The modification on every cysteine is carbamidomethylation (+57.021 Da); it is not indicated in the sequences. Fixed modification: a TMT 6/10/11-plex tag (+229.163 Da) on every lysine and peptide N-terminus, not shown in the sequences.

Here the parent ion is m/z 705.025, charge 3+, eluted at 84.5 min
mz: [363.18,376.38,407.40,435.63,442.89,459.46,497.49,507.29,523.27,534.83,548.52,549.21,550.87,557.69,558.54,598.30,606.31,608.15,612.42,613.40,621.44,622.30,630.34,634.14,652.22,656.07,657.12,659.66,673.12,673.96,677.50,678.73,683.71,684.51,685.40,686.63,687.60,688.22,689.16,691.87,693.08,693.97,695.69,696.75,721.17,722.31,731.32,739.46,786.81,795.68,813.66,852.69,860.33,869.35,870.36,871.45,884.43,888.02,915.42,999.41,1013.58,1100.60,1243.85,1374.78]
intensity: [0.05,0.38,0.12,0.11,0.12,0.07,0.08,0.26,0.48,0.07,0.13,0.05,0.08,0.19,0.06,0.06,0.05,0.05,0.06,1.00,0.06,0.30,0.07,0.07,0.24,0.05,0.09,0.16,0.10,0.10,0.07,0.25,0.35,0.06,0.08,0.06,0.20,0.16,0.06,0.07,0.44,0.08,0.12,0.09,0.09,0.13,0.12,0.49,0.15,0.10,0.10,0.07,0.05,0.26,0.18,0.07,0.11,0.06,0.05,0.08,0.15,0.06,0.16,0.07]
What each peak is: b11-H2O(2+) = 613.40 | y4 = 739.46 | y2 = 523.27 | y1 = 376.38 | b11(2+) = 622.30 | b15(2+) = 869.35 | b9(2+) = 507.29 | y3 = 652.22 | b10(2+) = 557.69 | b11 = 1243.85 | b12(2+) = 688.22 | b14-H2O(2+) = 786.81 | b9 = 1013.58 | y4-NH3 or b13-H2O(2+) = 722.31 | b7(2+) = 407.40 | b13(2+) = 731.32 | b8(2+) = 442.89 | b8 = 884.43 | b7 = 813.66 | b3 = 497.49 | y7(2+) = 550.87 | b5 = 685.40 | y6 = 999.41 | b12 = 1374.78 | y10-H2O(2+) = 677.50 | b4 = 598.30 | y7 = 1100.60 | y8-H2O(2+) = 606.31
ID: GPLTSGAAETEMSEM(+15.99)K (prob. 99%)
Modifications: oxidation on M15; Elemental formula: C82[13C]8H151N19[15N]2O32S2; Monoisotopic mass: 2112.0485 Da; Matched intensity: 60%; Bond coverage: 12 of 15; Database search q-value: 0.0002; Protein's organism: Paratrimastix pyriformis

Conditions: Organism(s): Paratrimastix pyriformis. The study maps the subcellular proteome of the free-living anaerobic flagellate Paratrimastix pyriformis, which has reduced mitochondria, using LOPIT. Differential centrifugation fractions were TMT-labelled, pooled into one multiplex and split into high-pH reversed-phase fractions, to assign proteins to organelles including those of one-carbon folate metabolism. Differential centrifugation fractions (9 pellets plus cytosol); SP3 trypsin digestion; TMT10plex labelling; pooled and high-pH reversed-phase fractionated into 8 fractions; nanoLC on 50 cm EASY-Spray column, Orbitrap Fusion SPS-MS3. Experimental condition: material: cells; tmt channels: differential centrifugation subcellular fractions (LOPIT). Digestion: trypsin. Measured on Orbitrap Fusion (CID). MS2 resolution: low (0.5 m/z tolerance).